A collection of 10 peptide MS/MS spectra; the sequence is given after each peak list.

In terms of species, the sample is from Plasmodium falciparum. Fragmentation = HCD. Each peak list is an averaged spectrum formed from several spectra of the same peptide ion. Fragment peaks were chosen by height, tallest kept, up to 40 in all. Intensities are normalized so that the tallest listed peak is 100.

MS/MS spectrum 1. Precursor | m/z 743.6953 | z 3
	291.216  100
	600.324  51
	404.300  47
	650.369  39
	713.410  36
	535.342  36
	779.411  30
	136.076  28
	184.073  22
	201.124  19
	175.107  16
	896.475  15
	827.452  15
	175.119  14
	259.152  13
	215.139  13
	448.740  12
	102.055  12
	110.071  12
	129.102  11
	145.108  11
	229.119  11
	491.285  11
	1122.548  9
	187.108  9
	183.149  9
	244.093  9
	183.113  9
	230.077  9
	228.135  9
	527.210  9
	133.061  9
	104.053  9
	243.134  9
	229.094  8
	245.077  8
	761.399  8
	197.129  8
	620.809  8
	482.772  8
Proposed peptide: [iTRAQ4plex]-NINNLNS[Phospho]LDDLEDMIK[iTRAQ4plex]
Est. probability: 0.99
Other contenders: none
Mods: an iTRAQ 4-plex tag on the N-terminus, phosphorylation on S7 and an iTRAQ 4-plex tag on K16
Matched intensity: 71%
Order not fixed by the main ion series: I2-N4, S7-L8, D9-L11
Identified fragments: E immonium = 102.055; M immonium = 104.053; intact tag = 145.108; int. LD-CO = 201.124; int. LE-CO = 215.139; int. IN = 228.135; int. NN = 229.094; int. LD = 229.119; int. LE = 243.134; int. ED = 245.077; b1 = 259.152; y1 = 291.216; y2 = 404.300; y3 = 535.342; b4 = 600.324; y4 = 650.369; b5 = 713.410; y5-H2O = 761.399; y5 = 779.411; b6 = 827.452; b7-H3PO4 = 896.475; y8 = 1122.548

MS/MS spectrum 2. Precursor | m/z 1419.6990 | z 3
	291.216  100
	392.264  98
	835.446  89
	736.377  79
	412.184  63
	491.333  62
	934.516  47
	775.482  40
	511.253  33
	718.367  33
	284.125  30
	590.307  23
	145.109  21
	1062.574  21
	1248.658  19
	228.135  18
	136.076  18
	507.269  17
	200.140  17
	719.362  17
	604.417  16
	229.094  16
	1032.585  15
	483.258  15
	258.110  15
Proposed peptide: [iTRAQ4plex]-NTFTQVVQGNEFQNIPGEQVTEEQFTDEQGNIVTK[iTRAQ4plex]
Est. probability: 0.90
Other contenders: none
Mods: an iTRAQ 4-plex tag on the N-terminus and an iTRAQ 4-plex tag on K35
Matched intensity: 95%
Order not fixed by the main ion series: N1-F3, T4-Q5, G9-F25, T26-D27, E28-Q29, G30-N31
Identified fragments: intact tag = 145.109; int. QV-CO = 200.140; int. QV = 228.135; int. EQ = 258.110; int. PGE = 284.125; y1 = 291.216; y2 = 392.264; int. PGEQ = 412.184; y3 = 491.333; b3 = 507.269; int. PGEQV = 511.253; b4-H2O = 590.307; y4 = 604.417; b5-H2O = 718.367; b5-H2O M+1 = 719.362; b5 = 736.377; y6 = 775.482; b6 = 835.446; b7 = 934.516; y8 = 1032.585; b8 = 1062.574; y10 = 1248.658

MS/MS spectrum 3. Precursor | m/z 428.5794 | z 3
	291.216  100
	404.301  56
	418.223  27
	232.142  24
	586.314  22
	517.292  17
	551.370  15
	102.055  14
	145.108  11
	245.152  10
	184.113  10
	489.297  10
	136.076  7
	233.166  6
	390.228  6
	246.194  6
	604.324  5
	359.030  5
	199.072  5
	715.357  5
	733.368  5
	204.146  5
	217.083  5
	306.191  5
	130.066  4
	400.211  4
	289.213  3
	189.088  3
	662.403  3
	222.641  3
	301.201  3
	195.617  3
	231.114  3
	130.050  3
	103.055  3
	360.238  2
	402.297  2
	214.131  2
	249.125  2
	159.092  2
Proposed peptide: [iTRAQ4plex]-SWVSEFLK[iTRAQ4plex]
Est. probability: 0.99
Other contenders: none
Mods: an iTRAQ 4-plex tag on the N-terminus and an iTRAQ 4-plex tag on K8
Matched intensity: 80%
From protein: High molecular weight rhoptry protein 3 (RhopH3, Q8I395)
Species: Plasmodium falciparum
Order not fixed by the main ion series: none
Identified fragments: E immonium = 102.055; intact tag = 145.108; W immonium = 159.092; int. SE-CO = 189.088; int. SE-H2O = 199.072; a1 = 204.146; int. SE = 217.083; b1 = 232.142; y1 = 291.216; a2 = 390.228; b2-H2O = 400.211; y2 = 404.301; b2 = 418.223; a3 = 489.297; b3 = 517.292; y3 = 551.370; b4-H2O = 586.314; b4 = 604.324; y4-H2O = 662.403; b5-H2O = 715.357; b5 = 733.368

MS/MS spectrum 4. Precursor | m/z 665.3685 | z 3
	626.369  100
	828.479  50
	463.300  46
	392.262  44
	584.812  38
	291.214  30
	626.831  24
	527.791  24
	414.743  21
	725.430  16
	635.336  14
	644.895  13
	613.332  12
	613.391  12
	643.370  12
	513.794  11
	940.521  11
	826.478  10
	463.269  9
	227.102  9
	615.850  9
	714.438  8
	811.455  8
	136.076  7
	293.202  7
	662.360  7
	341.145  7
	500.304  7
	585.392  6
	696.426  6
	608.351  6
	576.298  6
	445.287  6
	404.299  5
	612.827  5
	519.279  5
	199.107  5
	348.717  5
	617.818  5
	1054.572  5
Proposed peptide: [iTRAQ4plex]-RQAITNPENTVYATK[iTRAQ4plex]
Est. probability: 0.99
Other contenders: none
Mods: an iTRAQ 4-plex tag on the N-terminus and an iTRAQ 4-plex tag on K15
Matched intensity: 67%
Order not fixed by the main ion series: R1-A3, V11-Y12
Identified fragments: Y immonium = 136.076; int. PE-CO = 199.107; int. PE = 227.102; y1 = 291.214; int. NPE = 341.145; b5-H2O²⁺ = 348.717; y2 = 392.262; b6²⁺ = 414.743; y3-H2O = 445.287; b7²⁺ = 463.269; y3 = 463.300; b3 = 500.304; b8-NH3²⁺ = 519.279; b8²⁺ = 527.791; b9-NH3²⁺ = 576.298; b9²⁺ = 584.812; a4 = 585.392; y4-H2O = 608.351; b4 = 613.391; b10²⁺ = 635.336; b5-H2O = 696.426; b5 = 714.438; y5 = 725.430; b6-NH3 = 811.455; y6 = 826.478; b6 = 828.479; y7 = 940.521; b8 = 1054.572

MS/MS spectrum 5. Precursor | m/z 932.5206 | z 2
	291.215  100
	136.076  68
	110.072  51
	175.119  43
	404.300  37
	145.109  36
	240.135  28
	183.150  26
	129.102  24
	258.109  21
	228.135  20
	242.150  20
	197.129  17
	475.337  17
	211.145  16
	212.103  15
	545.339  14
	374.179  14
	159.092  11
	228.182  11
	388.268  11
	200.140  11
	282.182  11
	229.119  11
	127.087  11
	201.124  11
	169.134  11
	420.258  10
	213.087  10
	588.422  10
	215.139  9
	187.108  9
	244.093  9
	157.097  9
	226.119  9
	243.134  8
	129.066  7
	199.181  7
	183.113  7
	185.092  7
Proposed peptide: [iTRAQ4plex]-NDM[Oxidation]TLEEGLLLALK[iTRAQ4plex]
Est. probability: 0.90
Other contenders: none
Mods: an iTRAQ 4-plex tag on the N-terminus, oxidation on M3 and an iTRAQ 4-plex tag on K14
Matched intensity: 27%
Order not fixed by the main ion series: N1-D2, M3-L10
Identified fragments: intact tag = 145.109; y1 = 291.215; b2 = 374.179; y2 = 404.300; y3 = 475.337; y4 = 588.422

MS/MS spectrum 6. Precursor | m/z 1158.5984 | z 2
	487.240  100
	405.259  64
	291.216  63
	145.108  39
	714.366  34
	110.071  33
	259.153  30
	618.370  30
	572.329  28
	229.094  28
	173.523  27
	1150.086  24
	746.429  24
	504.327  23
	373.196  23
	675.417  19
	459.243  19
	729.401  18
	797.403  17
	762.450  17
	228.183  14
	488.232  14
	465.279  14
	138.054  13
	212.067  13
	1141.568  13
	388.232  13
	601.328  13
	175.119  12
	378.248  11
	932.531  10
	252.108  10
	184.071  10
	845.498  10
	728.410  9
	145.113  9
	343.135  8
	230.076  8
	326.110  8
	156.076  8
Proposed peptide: [iTRAQ4plex]-NNNINTLNNNNSVQNVNK[iTRAQ4plex]
Est. probability: 0.99
Other contenders: none
Mods: an iTRAQ 4-plex tag on the N-terminus and an iTRAQ 4-plex tag on K18
Matched intensity: 65%
Order not fixed by the main ion series: I4-N5, T6-N11
Identified fragments: intact tag = 145.108; int. NN = 229.094; b1 = 259.153; y1 = 291.216; int. NNN = 343.135; b2 = 373.196; y2-NH3 = 388.232; y2 = 405.259; a3 = 459.243; b3 = 487.240; y3 = 504.327; y4 = 618.370; b5 = 714.366; y5-NH3 = 729.401; y5 = 746.429; b6-H2O = 797.403; y6 = 845.498; y7 = 932.531; parent-NH3²⁺ = 1150.086

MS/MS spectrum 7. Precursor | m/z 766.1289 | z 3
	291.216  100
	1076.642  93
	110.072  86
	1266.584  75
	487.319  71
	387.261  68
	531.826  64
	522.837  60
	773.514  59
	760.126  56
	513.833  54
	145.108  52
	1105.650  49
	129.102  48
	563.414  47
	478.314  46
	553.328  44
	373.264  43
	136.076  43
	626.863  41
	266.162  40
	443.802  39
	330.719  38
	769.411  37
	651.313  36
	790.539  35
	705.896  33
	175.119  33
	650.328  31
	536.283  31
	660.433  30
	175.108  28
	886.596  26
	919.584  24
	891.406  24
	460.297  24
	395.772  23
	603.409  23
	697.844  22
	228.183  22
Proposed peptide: [iTRAQ4plex]-SK[iTRAQ4plex]VGILSAFGEENLK[iTRAQ4plex]K[iTRAQ4plex]
Est. probability: 0.99
Other contenders: none
Mods: an iTRAQ 4-plex tag on the N-terminus, an iTRAQ 4-plex tag on K2, an iTRAQ 4-plex tag on K15 and an iTRAQ 4-plex tag on K16
Matched intensity: 58%
Order not fixed by the main ion series: S1-V3, G10-E11, N13-L14
Identified fragments: intact tag = 145.108; y1 = 291.216; b4²⁺ = 330.719; b5²⁺ = 387.261; y4²⁺ = 395.772; b6²⁺ = 443.802; y5²⁺ = 460.297; b7-H2O²⁺ = 478.314; b7²⁺ = 487.319; b8-H2O²⁺ = 513.833; b8²⁺ = 522.837; y7²⁺ = 553.328; y2 = 563.414; b3 = 603.409; y8²⁺ = 626.863; b4 = 660.433; y10²⁺ = 705.896; parent-H2O³⁺ = 760.126; b5 = 773.514; y4 = 790.539; b6 = 886.596; y5 = 919.584; y7 = 1105.650

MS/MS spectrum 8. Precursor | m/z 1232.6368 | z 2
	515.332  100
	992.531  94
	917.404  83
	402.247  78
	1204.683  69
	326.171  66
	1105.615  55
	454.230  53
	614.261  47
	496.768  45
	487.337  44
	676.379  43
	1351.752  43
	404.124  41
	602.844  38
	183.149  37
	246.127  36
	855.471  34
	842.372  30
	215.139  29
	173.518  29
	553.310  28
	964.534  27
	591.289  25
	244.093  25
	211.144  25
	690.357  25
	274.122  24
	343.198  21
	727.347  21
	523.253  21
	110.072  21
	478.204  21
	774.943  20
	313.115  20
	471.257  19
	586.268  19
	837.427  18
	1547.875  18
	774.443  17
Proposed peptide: [iTRAQ4plex]-SLGLPENHIVFPVPIDQC[Carbamidomethyl]IDG
Est. probability: 0.90
Other contenders: none
Mods: an iTRAQ 4-plex tag on the N-terminus and carbamidomethylation on C18
Matched intensity: 81%
Order not fixed by the main ion series: S1-G3, P5-N7, P12-V13, P14-G21
Identified fragments: H immonium = 110.072; int. LP-CO = 183.149; int. LP = 211.144; int. EN = 244.093; int. C[Carbamidomethyl]I-CO = 246.127; int. C[Carbamidomethyl]I = 274.122; int. PID = 326.171; b3 = 402.247; int. DQC[Carbamidomethyl] = 404.124; int. LPEN = 454.230; int. PENH = 478.204; a4 = 487.337; b4 = 515.332; int. PENHI = 591.289; b10²⁺ = 602.844; int. PIDQC[Carbamidomethyl] = 614.261; b11²⁺ = 676.379; int. PENHIV = 690.357; int. PIDQC[Carbamidomethyl]I = 727.347; b13²⁺ = 774.443; b13²⁺ M+1 = 774.943; b7 = 855.471; y8 = 917.404; a8 = 964.534; b8 = 992.531; b9 = 1105.615; b10 = 1204.683; b11 = 1351.752; b13 = 1547.875

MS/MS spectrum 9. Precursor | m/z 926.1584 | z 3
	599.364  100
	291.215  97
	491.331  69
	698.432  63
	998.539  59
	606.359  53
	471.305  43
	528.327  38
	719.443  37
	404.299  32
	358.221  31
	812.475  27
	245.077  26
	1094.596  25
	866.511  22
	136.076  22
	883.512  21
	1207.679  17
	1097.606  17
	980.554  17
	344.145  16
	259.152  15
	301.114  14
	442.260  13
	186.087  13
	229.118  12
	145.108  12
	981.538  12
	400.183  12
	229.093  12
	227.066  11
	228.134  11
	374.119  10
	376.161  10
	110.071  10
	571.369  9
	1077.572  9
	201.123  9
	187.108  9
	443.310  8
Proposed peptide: [iTRAQ4plex]-NVLGAVNADVEDEVLNNFIDSLK[iTRAQ4plex]
Est. probability: 0.99
Other contenders: none
Mods: an iTRAQ 4-plex tag on the N-terminus and an iTRAQ 4-plex tag on K23
Matched intensity: 94%
From protein: Large ribosomal subunit protein P2 (MAL3P3.19, O00806)
Species: Plasmodium falciparum
Order not fixed by the main ion series: E11-V14
Identified fragments: intact tag = 145.108; int. NA = 186.087; int. SL = 201.123; int. ED-H2O = 227.066; int. LN = 228.134; int. NN = 229.093; int. VE = 229.118; int. ED = 245.077; b1 = 259.152; y1 = 291.215; int. NAD = 301.114; int. DVE = 344.145; b2 = 358.221; int. EDE = 374.119; int. NNF = 376.161; int. VNAD = 400.183; y2 = 404.299; a3 = 443.310; b3 = 471.305; y3 = 491.331; b4 = 528.327; a5 = 571.369; b5 = 599.364; y4 = 606.359; b6 = 698.432; y5 = 719.443; b7 = 812.475; y6 = 866.511; b8 = 883.512; y7 = 980.554; b9 = 998.539; y8-NH3 = 1077.572; y8 = 1094.596; b10 = 1097.606; y9 = 1207.679

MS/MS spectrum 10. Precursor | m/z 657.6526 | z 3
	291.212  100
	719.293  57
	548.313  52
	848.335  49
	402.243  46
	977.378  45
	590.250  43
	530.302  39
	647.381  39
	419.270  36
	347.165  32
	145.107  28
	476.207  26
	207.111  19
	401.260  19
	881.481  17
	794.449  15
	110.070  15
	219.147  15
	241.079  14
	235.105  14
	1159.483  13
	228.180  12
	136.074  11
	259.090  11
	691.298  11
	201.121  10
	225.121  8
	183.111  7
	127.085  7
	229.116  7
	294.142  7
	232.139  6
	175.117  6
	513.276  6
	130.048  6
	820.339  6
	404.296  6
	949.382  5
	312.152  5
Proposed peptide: [iTRAQ4plex]-SDENEEELSFVEQK[iTRAQ4plex]
Est. probability: 0.99
Other contenders: none
Mods: an iTRAQ 4-plex tag on the N-terminus and an iTRAQ 4-plex tag on K14
Matched intensity: 88%
Order not fixed by the main ion series: none
Identified fragments: intact tag = 145.107; int. LS-H2O = 183.111; int. LS = 201.121; int. SF-CO = 207.111; int. VE = 229.116; b1 = 232.139; int. SF = 235.105; int. EE-H2O = 241.079; int. EE = 259.090; y1 = 291.212; b2 = 347.165; y2-H2O = 401.260; y2-NH3 = 402.243; y2 = 419.270; b3 = 476.207; y3-H2O = 530.302; y3 = 548.313; b4 = 590.250; y4 = 647.381; a5 = 691.298; b5 = 719.293; y5 = 794.449; a6 = 820.339; b6 = 848.335; y6 = 881.481; a7 = 949.382; b7 = 977.378; b9-H2O = 1159.483